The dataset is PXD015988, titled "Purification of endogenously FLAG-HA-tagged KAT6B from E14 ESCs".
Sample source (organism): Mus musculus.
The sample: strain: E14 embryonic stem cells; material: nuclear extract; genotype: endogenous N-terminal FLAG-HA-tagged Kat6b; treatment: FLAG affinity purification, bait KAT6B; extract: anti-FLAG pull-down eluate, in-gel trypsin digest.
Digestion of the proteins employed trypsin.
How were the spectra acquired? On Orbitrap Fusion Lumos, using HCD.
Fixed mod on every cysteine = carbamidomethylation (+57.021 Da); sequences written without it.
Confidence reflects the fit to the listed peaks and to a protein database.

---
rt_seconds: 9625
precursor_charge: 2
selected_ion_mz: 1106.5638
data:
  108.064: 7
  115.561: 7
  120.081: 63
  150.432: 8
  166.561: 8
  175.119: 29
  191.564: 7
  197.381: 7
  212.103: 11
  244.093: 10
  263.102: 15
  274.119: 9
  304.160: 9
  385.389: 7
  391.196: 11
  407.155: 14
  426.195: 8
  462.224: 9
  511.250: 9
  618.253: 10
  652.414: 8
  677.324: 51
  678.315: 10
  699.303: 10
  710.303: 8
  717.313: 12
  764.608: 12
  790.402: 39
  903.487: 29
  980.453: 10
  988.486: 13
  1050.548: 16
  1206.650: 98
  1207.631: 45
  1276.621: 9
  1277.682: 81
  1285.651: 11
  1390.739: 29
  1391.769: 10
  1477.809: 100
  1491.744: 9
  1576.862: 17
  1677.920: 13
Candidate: GSFDQTVSLAVGFILGSAASER (confidence 99%)
PTMs: none | Matched intensity: 72% | Bond coverage: 14 of 21 | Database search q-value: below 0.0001 | Source protein: Undifferentiated embryonic cell transcription factor 1 (Utf1, Q6J1H4) | Neutral mass: 2211.113 Da | Order taken from the database: G1-D4, S8-L9, V11-G12, G16-A18
What each peak is: 175.119: y1; 304.160: y2; 391.196: y3; 462.224: y4; 677.324: y7; 790.402: y8; 903.487: y9; 1050.548: y10; 1206.650: y12; 1277.682: y13; 1477.809: y15; 1576.862: y16; 1677.920: y17; 407.155: b4; 274.119: b3-H2O; 618.253: b6-H2O; 717.313: b7-H2O; 988.486: b10-H2O; 244.093: internal DQ; 263.102: internal FD; 120.081: immonium F